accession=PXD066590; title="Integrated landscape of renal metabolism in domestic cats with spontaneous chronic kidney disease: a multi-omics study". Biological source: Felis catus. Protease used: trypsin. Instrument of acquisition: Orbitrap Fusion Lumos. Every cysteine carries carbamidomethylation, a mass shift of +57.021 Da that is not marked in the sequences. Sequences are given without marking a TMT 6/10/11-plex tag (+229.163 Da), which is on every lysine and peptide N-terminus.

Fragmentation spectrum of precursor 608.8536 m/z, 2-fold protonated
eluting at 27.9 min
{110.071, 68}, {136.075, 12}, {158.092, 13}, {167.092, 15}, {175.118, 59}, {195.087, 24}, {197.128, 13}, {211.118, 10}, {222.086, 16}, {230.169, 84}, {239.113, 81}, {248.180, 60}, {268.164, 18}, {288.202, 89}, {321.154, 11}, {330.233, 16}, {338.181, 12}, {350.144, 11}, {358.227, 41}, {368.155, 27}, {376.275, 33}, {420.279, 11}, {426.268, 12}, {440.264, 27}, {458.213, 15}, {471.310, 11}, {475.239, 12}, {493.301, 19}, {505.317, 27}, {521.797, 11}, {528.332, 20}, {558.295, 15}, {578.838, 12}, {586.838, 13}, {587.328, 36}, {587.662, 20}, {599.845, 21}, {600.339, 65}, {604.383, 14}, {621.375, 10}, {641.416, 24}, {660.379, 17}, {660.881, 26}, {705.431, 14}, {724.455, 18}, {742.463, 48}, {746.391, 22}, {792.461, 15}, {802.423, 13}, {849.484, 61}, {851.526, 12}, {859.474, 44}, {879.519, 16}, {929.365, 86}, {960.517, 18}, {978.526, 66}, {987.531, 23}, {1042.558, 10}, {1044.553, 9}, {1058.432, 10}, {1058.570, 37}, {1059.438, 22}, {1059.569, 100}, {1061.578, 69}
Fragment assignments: 175.118 [y1], 338.181 [y2], 475.239 [y3], 746.391 [y6], 859.474 [y7], 358.227 [b1], 471.310 [b2], 528.332 [b3], 641.416 [b4], 742.463 [b5], 879.519 [b6], 440.264 [b6++], 521.797 [b7++], 158.092 [y1-NH3], 321.154 [y2-NH3], 458.213 [y3-NH3], 724.455 [b5-H2O], 330.233 [a1], 851.526 [a6], 599.845 [precursor-H2O++], 600.339 [precursor-NH3++], 110.071 [imm(H)], 136.075 [imm(Y)], 230.169 [whole tag]
Plausible peptides:
- QLGLTHYR: 0.99
Precursor mass error: -0.0 ppm; Backbone bonds with an ion: 7 of 7; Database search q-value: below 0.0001; Organism: Felis catus; Precursor neutral mass: 1215.693 Da; Order not fixed by the main ion series: none